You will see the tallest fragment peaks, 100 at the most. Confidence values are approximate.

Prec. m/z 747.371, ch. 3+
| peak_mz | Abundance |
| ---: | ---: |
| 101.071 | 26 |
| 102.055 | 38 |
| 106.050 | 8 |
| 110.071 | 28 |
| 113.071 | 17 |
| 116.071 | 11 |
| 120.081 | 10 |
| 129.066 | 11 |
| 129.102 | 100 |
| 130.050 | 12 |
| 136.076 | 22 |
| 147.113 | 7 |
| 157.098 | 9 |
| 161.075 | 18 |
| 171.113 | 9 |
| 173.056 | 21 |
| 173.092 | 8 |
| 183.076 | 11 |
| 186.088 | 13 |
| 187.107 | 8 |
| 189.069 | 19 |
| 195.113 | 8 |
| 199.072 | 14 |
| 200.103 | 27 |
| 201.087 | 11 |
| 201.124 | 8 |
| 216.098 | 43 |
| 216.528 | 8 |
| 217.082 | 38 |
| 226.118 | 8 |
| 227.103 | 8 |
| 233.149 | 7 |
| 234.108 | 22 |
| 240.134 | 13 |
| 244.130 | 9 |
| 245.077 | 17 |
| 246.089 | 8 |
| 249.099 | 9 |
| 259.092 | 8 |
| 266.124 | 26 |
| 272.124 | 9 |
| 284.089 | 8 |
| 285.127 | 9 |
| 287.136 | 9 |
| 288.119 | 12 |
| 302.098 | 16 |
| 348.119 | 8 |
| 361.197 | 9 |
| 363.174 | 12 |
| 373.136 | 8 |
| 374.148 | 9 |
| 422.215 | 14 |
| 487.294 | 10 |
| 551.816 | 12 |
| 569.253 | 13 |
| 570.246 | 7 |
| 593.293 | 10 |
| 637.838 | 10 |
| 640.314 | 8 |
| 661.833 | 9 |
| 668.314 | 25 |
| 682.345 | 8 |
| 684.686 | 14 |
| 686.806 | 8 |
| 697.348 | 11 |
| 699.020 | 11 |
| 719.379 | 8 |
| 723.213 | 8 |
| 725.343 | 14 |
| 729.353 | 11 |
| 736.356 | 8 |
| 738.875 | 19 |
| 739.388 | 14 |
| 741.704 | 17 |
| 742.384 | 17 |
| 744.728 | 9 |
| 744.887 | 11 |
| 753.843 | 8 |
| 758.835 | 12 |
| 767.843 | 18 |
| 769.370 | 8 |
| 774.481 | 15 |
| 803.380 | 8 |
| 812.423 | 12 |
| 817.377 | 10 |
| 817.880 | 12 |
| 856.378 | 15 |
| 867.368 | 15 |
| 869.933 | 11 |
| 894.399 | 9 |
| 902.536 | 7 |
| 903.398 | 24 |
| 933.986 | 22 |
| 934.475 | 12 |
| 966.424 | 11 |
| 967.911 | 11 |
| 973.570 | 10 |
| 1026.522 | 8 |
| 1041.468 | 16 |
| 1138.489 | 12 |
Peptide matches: {"GMGQKDSYVGDEAQSKRGILT": 0.99}
Modifications: none; Chemical formula: C93H154N28O34S; Calculated monoisotopic mass: 2239.0903 Da; Intensity explained: 28%; Cleavages seen: 12 of 20; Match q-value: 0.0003
Fragment matches:
y1-18: 102.055
Imm-Q: 101.071
Imm-Y: 136.076
y17^2: 933.986
b2: 189.069
a2: 161.075
parent-17^3: 741.704
int(GDE): 302.098
y7: 774.481
b8: 867.368
y19^3: 684.686
y15^2: 812.423
b11: 1138.489
y10^2: 551.816
y16^2: 869.933
b9: 966.424
y9^2: 487.294
y9: 973.570
y12^2: 637.838
int(VGD): 272.124
int(AQS): 287.136
b4: 374.148
int(GDEA): 373.136
int(GDE-18): 284.089
y19^2: 1026.522
b3: 246.089
y2: 233.149
y8: 902.536

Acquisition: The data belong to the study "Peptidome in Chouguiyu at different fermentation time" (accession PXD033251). Organism(s): Siniperca chuatsi. Take into account that no protease digestion was applied to these peptides. Acquired on Q Exactive HF with HCD.